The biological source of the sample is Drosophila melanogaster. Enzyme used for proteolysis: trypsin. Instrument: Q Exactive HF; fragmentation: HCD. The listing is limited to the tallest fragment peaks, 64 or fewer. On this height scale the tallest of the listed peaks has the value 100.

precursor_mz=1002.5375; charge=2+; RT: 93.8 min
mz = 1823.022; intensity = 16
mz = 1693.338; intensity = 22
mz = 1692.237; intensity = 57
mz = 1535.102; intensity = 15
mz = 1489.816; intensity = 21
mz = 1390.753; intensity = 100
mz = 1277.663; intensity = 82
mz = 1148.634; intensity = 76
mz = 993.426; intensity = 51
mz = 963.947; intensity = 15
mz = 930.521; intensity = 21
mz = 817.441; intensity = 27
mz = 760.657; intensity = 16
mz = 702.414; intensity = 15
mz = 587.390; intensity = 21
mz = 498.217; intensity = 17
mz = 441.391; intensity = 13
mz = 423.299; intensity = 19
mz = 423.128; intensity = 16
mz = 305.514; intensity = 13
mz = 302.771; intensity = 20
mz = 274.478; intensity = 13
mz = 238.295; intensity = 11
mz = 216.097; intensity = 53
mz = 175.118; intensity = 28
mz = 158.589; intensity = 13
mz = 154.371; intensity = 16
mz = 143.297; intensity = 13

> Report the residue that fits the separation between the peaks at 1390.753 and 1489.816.
It works out to 99.063, which fits valine (V) (residue mass 99.068).

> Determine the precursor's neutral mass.
That works out to 2003.060 Da: (m/z − 1.00728) × 2.

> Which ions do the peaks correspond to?
175.118 [y(1) +R], 587.390 [y(5)], 702.414 [y(6) +D], 817.441 [y(7) +D], 930.521 [y(8) +I], 1148.634 [y(10) +FA], 1277.663 [y(11) +E], 1390.753 [y(12) +I], 1489.816 [y(13) +V], 216.097 [b(2) +TN], 498.217 [b(5)-NH3]

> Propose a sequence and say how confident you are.
TNLDAVIEFAIDDSLLVR
Estimated probability: 99%

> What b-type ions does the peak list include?
b2.

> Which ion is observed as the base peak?
The signal at m/z 1390.753 is annotated y(12): the last 12 residues (IEFAIDDSLLVR), charge 1+.

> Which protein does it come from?
Adenylate kinase 2 (Ak2, Q9U915), residues 123 to 140.